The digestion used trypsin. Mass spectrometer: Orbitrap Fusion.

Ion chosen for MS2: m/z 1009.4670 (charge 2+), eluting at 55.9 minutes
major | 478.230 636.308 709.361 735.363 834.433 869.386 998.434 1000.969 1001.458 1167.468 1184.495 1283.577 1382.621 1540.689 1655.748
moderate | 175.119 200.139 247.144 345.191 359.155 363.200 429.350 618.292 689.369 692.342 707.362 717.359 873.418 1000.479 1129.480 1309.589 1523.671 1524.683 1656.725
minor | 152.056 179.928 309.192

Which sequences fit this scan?
1. KAYDGTVVGEEC[Carbamidomethyl]PPRPEN | near certain

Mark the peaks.
359.155: y3, 709.361: y6, 869.386: y7, 998.434: y8, 1184.495: y10, 1283.577: y11, 1382.621: y12, 1540.689: y14, 1655.748: y15, 200.139: b2, 363.200: b3, 478.230: b4, 636.308: b6, 735.363: b7, 834.433: b8, 1309.589: b12, 692.342: y6-NH3, 1167.468: y10-NH3, 1523.671: y14-NH3, 345.191: b3-H2O, 618.292: b6-H2O, 717.359: b7-H2O, 1000.479: prec-H2O++, 1000.969: prec-NH3++, 1524.683: y14-NH3 isotope

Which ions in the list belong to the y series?
y3, y6, y7, y8, y10, y11, y12, y14 and y15.

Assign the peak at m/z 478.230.
The signal at m/z 478.230 is annotated b4: the first 4 residues (KAYD), charge 1+.

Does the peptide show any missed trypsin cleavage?
Total missed: 1 (after K1).